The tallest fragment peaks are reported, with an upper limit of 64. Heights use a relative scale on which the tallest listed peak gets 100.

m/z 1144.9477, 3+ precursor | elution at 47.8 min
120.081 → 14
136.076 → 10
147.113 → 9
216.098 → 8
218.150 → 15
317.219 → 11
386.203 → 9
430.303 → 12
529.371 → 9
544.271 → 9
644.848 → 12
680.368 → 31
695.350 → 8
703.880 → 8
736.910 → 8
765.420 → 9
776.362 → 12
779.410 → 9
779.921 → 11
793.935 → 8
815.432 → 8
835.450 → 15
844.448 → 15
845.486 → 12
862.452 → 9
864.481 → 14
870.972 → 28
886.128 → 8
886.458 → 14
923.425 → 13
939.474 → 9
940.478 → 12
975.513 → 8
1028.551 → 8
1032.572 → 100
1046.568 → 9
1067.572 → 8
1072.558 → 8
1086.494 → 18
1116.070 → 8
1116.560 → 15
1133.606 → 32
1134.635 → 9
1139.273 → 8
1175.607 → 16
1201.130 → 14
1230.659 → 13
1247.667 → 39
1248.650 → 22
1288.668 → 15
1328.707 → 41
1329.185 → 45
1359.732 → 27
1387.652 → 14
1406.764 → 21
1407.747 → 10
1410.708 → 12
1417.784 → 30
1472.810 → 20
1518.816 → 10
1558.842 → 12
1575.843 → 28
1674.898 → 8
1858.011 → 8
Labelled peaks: 1032.572 [y10]; 1247.667 [y12]; 1133.606 [y11]; 680.368 [b13²⁺]; 1417.784 [y14]; 1575.843 [y16]; 870.972 [b18-H2O²⁺]; 1359.732 [b13]; 1472.810 [b14]; 1175.607 [b11]; 844.448 [b17²⁺]; 835.450 [b17-H2O²⁺]; 218.150 [y2]; 1201.130 [b25²⁺]; 864.481 [y8]; 644.848 [b12²⁺]; 430.303 [y4]; 779.921 [y16-NH3²⁺]; 317.219 [y3]; 136.076 [imm Y]; 1518.816 [y15]; 862.452 [b8]; 529.371 [y5]; 386.203 [TGLN internal]; 779.410 [y16-H2O²⁺]; 147.113 [y1]; 1046.568 [b10]; 765.420 [b15²⁺]; 975.513 [b9]; 736.910 [b14²⁺]; 1028.551 [b10-H2O]; 1139.273 [precursor-NH3³⁺]; 216.098 [NT internal]; 1674.898 [y17]; 793.935 [b16²⁺]; 1858.011 [b19]
Best candidate: ALENSLPHLAELALGGTAVGTGLNTPAGYDVLVAK
Confidence: high, 90%
Competing matches: none in contention
Modifications: none
Chemical formula: C153H250N40O49
Calculated mass: 3431.8300 Da
Precursor error: -2.6 ppm
Explained intensity: 61%
Bonds covered: 23 of 34
Source protein: Fumarate hydratase class II (fumC, F0RAG1)
Protein positions: 215-249
Organism: Cellulophaga lytica
Stretches of unproven order: A1-H8, G22-L23, P26-A27, G28-D30

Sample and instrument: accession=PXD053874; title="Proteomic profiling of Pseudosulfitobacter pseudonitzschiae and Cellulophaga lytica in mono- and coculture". The study covers Cellulophaga lytica and Pseudosulfitobacter pseudonitzschiae. The sample: material: cells from agar colonies; medium: RMAR agar (1.2% agar). The peptides come from proteins digested with trypsin. Fragment spectra were generated by HCD and measured on Orbitrap Exploris 480.